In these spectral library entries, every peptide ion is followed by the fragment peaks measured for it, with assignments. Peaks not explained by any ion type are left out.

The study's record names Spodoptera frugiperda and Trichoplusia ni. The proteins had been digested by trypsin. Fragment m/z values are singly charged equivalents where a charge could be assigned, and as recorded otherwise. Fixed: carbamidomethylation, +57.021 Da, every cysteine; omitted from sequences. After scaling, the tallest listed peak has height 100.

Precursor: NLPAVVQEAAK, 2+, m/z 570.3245
129.103 [8] y(1)-H2O
130.087 [2] y(1)-NH3
141.102 [6] internal-PA-CO
147.113 [3] y(1)
169.097 [8] internal-PA
200.140 [32] a(2)
201.124 [5] y(2)-NH3
218.151 [1] y(2)
228.135 [9] b(2)
268.165 [5] internal-PAV
418.231 [2] y(4)
546.289 [3] y(5)
624.339 [2] internal-PAVVQE
645.362 [11] y(6)
744.423 [19] y(7)
815.470 [9] y(8)
912.517 [100] y(9)
Chance of being right: 99%

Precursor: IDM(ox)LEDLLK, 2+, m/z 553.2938
129.102 [81] y(1)-H2O
130.086 [71] y(1)-NH3
147.113 [100] y(1)
201.123 [86] a(2)
229.118 [46] b(2)
260.197 [27] y(2)
373.281 [19] y(3)
376.153 [13] b(3)
488.307 [15] y(4)
617.355 [22] y(5)
669.307 [14] b(6)-CH4SO
730.439 [28] y(6)
813.471 [30] y(7)-CH4SO
928.498 [55] y(8)-CH4SO
992.494 [21] y(8)
Chance of being right: 99%

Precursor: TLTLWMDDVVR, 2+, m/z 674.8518
159.092 [6] imm(W)
175.119 [11] y(1)
187.144 [48] a(2)
215.139 [28] b(2)
274.187 [1] y(2)
298.176 [20] b(3)-H2O
316.186 [15] b(3)
373.256 [9] y(3)
411.261 [4] b(4)-H2O
452.206 [3] y(7)-NH3(2+)
488.286 [9] y(4)
603.310 [13] y(5)
665.851 [1] prec-H2O(2+)
734.350 [41] y(6)
920.430 [100] y(7)
1033.514 [35] y(8)
1134.563 [61] y(9)
Chance of being right: 99%

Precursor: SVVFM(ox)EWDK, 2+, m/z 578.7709
120.081 [10] imm(F)
129.102 [16] y(1)-H2O
130.086 [10] y(1)-NH3
147.113 [22] y(1)
159.113 [100] a(2)
187.108 [55] b(2)
286.178 [6] b(3)
448.219 [9] y(3)
724.300 [18] y(5)
807.365 [51] y(6)-CH4SO
871.367 [64] y(6)
906.437 [40] y(7)-CH4SO
970.432 [56] y(7)
Chance of being right: 99%